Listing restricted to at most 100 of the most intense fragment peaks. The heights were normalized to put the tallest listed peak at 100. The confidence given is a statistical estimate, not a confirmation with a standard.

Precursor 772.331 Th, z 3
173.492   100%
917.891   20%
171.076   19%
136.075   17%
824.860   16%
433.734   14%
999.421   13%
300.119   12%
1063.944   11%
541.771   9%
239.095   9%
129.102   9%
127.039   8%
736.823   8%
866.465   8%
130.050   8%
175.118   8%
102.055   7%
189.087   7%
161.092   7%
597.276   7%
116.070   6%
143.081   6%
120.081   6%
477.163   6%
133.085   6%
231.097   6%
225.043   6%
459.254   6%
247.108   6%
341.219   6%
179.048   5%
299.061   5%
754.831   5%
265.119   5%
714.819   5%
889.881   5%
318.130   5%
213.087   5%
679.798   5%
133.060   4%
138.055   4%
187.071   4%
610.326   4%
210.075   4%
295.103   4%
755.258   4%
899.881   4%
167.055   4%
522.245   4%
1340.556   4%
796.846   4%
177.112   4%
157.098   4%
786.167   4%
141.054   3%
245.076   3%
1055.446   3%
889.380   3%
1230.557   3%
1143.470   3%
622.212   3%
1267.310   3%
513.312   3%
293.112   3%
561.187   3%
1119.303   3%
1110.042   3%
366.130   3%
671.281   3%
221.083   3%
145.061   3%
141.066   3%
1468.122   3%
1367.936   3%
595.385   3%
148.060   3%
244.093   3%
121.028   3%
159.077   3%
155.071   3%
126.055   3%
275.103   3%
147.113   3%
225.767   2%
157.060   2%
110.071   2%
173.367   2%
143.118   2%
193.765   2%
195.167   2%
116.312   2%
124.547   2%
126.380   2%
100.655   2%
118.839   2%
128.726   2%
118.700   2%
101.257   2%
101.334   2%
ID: STEYGEGYAC(+57.02)DTDLRGW(+15.99)YR - fair
Fragment matches: 917.891 [y15^2]; 171.076 [b2-H2O]; 136.075 [Y immonium]; 824.860 [y13^2]; 433.734 [y6^2]; 999.421 [y16^2]; 300.119 [b3-H2O]; 1063.944 [y17^2]; 541.771 [y8^2]; 866.465 [y6]; 175.118 [y1]; 102.055 [E immonium]; 189.087 [b2]; 161.092 [a2]; 597.276 [y4]; 714.819 [y11^2]; 889.881 [y14^2 isotope]; 318.130 [b3]; 522.245 [y3-H2O]; 1340.556 [y10-NH3]; 889.380 [y14^2]; 244.093 [internal-GEG]

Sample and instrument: Digestion of the proteins employed trypsin. These are HCD spectra acquired on Orbitrap Fusion.